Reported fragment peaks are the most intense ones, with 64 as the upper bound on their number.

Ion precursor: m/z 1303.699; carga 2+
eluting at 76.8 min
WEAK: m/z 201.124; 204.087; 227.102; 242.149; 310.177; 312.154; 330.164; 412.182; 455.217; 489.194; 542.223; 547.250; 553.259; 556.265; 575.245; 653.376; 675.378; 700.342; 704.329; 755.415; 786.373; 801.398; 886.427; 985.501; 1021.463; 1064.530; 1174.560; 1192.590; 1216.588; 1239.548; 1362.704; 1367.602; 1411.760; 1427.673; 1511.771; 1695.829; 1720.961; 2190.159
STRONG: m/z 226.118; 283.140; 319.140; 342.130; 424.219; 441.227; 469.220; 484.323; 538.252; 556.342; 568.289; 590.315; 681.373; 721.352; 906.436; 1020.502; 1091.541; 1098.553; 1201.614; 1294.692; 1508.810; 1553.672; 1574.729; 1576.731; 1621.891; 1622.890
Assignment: GNFVPQGWVLPPLPSNDIWATAVK
Chance of being right: 90%
Elemental formula: C124H184N30O32 | Monoisotopic mass: 2605.3693 Da | Backbone bonds with an ion: 8 of 23 | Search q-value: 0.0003 | Source protein: Programmed cell death protein 7 (PDCD7, Q8N8D1) | Position in protein: 460-483 | Precursor neutral mass: 2605.383 Da | Residues the ladder does not order: G1-F3, V4-G7, P12-L13, P14-I18, W19-K24
Peak identities:
y6	675.38
y11	1201.61
y13	1411.76
y14	1508.81
y15	1621.89
y16	1720.96
b3	319.14
b7	700.34
b8	886.43
b9	985.50
parent-H2O²⁺	1294.69
internal PQG	283.14
internal PQGW	469.22
internal PQGWV	568.29
internal PQGWVL	681.37
y15+i	1622.89

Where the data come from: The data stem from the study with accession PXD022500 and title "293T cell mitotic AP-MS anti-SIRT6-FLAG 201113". The sample originates from Homo sapiens. Recorded for this sample: strain: HEK293T; material: cells; treatment: paclitaxel (mitotic arrest); time: mitosis; medium: DMEM with 10% fetal bovine serum; extract: anti-FLAG immunoprecipitation, in-gel digest. Digested with trypsin. The measurements used Q Exactive HF as the mass spectrometer and HCD for fragmentation.